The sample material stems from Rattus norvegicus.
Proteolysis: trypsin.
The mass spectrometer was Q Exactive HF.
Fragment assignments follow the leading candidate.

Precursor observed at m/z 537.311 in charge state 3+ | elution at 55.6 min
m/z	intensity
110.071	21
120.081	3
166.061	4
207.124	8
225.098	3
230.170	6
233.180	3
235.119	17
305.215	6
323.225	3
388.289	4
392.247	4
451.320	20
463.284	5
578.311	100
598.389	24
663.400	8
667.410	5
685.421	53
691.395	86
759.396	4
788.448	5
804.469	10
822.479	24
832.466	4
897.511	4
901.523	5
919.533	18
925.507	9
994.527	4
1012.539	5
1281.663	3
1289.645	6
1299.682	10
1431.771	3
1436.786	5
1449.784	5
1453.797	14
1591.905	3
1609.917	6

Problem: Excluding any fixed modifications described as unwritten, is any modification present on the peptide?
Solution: Yes. Reportable: a TMTpro tag on the N-terminus and a TMTpro tag on K9.

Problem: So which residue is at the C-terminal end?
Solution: Lysine, K.

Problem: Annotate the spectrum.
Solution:
110.07	imm(H)
120.08	imm(F)
207.12	int PH-CO
225.10	int HS
235.12	int PH
305.22	whole tag
392.25	b1
451.32	y1
463.28	b2
578.31	b3
598.39	y2
663.40	a4
667.41	y3-H2O
685.42	y3
691.40	b4
788.45	b5
804.47	y4-H2O
822.48	y4
897.51	a6
901.52	y5-H2O
919.53	y5
925.51	b6
994.53	b7-H2O
1012.54	b7
1609.92	precursor

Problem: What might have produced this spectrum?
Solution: (tmtpro)-SADLPHSFK(tmtpro), probability 0.99

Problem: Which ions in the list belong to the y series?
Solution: y1, y2, y3, y4 and y5.

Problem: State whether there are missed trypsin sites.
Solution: No, none.